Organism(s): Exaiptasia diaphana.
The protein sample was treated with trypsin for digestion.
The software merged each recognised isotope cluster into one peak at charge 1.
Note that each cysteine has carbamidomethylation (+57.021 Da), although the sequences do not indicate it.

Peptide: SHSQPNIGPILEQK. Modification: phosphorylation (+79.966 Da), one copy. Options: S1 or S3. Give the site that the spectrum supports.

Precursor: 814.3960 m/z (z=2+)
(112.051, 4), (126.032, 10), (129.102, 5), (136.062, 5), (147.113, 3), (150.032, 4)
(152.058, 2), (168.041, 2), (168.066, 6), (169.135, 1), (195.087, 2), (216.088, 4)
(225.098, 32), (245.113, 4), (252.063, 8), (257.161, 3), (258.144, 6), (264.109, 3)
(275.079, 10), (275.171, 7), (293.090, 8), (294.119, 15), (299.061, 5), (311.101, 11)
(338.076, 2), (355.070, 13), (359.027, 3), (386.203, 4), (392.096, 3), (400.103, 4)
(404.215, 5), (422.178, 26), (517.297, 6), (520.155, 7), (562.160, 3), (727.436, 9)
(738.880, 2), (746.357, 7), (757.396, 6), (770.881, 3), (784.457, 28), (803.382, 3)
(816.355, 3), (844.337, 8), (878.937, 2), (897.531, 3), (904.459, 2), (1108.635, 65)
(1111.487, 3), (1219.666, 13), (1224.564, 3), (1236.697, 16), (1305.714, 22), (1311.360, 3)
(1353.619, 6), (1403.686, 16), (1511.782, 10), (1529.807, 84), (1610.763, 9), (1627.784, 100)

The ion evidence from b2 at 225.098, y13++ at 770.881 and y12 at 1403.686 matches a modified S3 and not a modification on S1. The site is S3: SHS(+79.97)QPNIGPILEQK.

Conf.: 0.99
Ion assignments: [(129.10, "y1-H2O"), (147.11, "y1"), (225.10, "b2"), (257.16, "y2-H2O"), (258.14, "y2-NH3"), (275.17, "y2"), (294.12, "b3-H3PO4"), (386.20, "y3-H2O"), (392.10, "b3"), (404.22, "y3"), (422.18, "b4-H3PO4"), (517.30, "y4"), (520.16, "b4"), (727.44, "y6"), (746.36, "b7-H3PO4"), (770.88, "y13++"), (784.46, "y7"), (803.38, "b8-H3PO4"), (844.34, "b7"), (897.53, "y8"), (1108.64, "y10"), (1111.49, "b10"), (1219.67, "y11-NH3"), (1224.56, "b11"), (1236.70, "y11"), (1305.71, "y12-H3PO4"), (1353.62, "b12"), (1403.69, "y12"), (1627.78, "prec")]